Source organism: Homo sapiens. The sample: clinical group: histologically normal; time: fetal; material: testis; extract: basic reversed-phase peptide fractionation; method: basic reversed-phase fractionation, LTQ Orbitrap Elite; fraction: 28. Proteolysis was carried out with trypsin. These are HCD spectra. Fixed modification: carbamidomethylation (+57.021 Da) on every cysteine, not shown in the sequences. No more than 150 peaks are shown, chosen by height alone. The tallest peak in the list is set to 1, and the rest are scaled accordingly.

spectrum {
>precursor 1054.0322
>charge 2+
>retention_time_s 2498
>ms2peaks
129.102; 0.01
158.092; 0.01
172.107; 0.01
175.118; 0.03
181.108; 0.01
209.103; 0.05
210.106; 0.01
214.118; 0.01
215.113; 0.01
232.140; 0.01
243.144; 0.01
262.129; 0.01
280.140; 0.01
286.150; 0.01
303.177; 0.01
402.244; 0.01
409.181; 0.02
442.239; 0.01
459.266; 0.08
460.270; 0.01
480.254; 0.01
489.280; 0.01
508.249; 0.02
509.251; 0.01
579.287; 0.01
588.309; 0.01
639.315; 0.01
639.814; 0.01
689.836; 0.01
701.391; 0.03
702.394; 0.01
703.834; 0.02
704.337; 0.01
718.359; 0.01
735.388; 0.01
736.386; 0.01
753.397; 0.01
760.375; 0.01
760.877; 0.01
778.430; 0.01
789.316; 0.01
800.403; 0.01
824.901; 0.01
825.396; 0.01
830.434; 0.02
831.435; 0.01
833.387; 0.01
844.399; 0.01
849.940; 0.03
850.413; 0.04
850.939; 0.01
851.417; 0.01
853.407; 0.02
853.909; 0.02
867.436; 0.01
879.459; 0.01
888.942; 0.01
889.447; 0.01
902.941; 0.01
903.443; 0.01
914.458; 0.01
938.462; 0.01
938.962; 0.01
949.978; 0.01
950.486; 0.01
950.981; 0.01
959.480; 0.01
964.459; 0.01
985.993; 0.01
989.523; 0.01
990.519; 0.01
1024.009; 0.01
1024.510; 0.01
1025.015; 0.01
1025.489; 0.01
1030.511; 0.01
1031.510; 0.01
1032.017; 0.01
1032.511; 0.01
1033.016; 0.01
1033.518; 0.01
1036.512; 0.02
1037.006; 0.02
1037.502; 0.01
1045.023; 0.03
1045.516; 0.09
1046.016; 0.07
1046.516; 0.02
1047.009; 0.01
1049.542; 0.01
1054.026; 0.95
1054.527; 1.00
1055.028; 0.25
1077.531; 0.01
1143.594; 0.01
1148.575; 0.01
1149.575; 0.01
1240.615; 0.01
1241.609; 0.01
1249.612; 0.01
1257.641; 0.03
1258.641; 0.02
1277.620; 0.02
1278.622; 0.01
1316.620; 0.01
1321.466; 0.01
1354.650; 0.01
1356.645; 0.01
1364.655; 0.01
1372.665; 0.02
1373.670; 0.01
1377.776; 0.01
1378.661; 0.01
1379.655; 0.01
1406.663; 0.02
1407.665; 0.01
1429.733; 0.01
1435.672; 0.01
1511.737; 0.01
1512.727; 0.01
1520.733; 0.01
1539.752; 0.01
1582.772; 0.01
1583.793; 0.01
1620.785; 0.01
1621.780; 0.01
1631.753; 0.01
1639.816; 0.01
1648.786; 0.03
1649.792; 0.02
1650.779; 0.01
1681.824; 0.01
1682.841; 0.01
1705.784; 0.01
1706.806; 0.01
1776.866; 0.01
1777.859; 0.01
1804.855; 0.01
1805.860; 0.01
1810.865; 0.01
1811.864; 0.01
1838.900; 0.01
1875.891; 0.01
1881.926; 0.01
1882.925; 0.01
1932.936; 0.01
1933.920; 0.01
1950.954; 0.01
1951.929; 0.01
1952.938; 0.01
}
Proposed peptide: HAAEVARDNLAEELEGVAGR
ID confidence: 0.99
Modified residues: none | Mass error: +2.1 ppm | Intensity explained: 92% | Bond coverage: 18 of 19 | From protein: Nestin (NES, P48681) | Location: 75-94 | Taxon: Homo sapiens | Observed mass: 2106.050 Da | Order not shown by the fragments: H1-A2
Labelled peaks: 175.12 [y1] | 232.14 [y2] | 303.18 [y3] | 402.24 [y4] | 459.27 [y5] | 588.31 [y6] | 701.39 [y7] | 830.43 [y8] | 959.48 [y9] | 1030.51 [y10] | 1143.59 [y11] | 1257.64 [y12] | 1372.67 [y13] | 800.40 [y15++] | 849.94 [y16++] | 914.46 [y17++] | 949.98 [y18++] | 209.10 [b2] | 280.14 [b3] | 409.18 [b4] | 508.25 [b5] | 579.29 [b6] | 735.39 [b7] | 850.41 [b8] | 964.46 [b9] | 1077.53 [b10] | 1148.58 [b11] | 1277.62 [b12] | 639.32 [b12++] | 1406.66 [b13] | 703.83 [b13++] | 760.38 [b14++] | 1648.79 [b15] | 824.90 [b15++] | 853.41 [b16++] | 902.94 [b17++] | 938.46 [b18++] | 1932.94 [b19] | 158.09 [y1-NH3] | 215.11 [y2-NH3] | 286.15 [y3-NH3] | 442.24 [y5-NH3] | 1240.62 [y12-NH3] | 1354.65 [y13-H2O] | 1511.74 [y14-NH3] | 1582.77 [y15-NH3] | 1881.93 [y18-NH3] | 262.13 [b3-H2O] | 718.36 [b7-NH3] | 833.39 [b8-NH3] | 1631.75 [b15-NH3] | 844.40 [b16-H2O++] | 181.11 [a2] | 480.25 [a5] | 1049.54 [a10] | 1378.66 [a13] | 1620.79 [a15] | 1045.02 [prec-H2O++] | 1045.52 [prec-NH3++] | 1054.03 [prec++] | 210.11 [b2 13C] | 460.27 [y5 13C] | 509.25 [b5 13C] | 639.81 [b12++ 13C] | 702.39 [y7 13C] | 704.34 [b13++ 13C] | 736.39 [b7 13C] | 760.88 [b14++ 13C] | 825.40 [b15++ 13C] | 831.44 [y8 13C] | 851.42 [b8 13C] | 853.91 [b16++ 13C] | 903.44 [b17++ 13C] | 938.96 [b18++ 13C] | 950.49 [y18++ 13C] | 950.98 [y18++ 13C2] | 1031.51 [y10 13C] | 1032.51 [y10 13C2] | 1033.52 [y10 13C3] | 1046.02 [prec-NH3++ 13C] | 1046.52 [prec-NH3++ 13C2] | 1047.01 [prec-NH3++ 13C3] | 1054.53 [prec++ 13C] | 1055.03 [prec++ 13C2] | 1149.58 [b11 13C] | 1241.61 [y12-NH3 13C] | 1258.64 [y12 13C] | 1278.62 [b12 13C] | 1373.67 [y13 13C] | 1379.66 [a13 13C] | 1407.67 [b13 13C] | 1512.73 [y14-NH3 13C] | 1621.78 [a15 13C] | 1649.79 [b15 13C] | 1882.93 [y18-NH3 13C]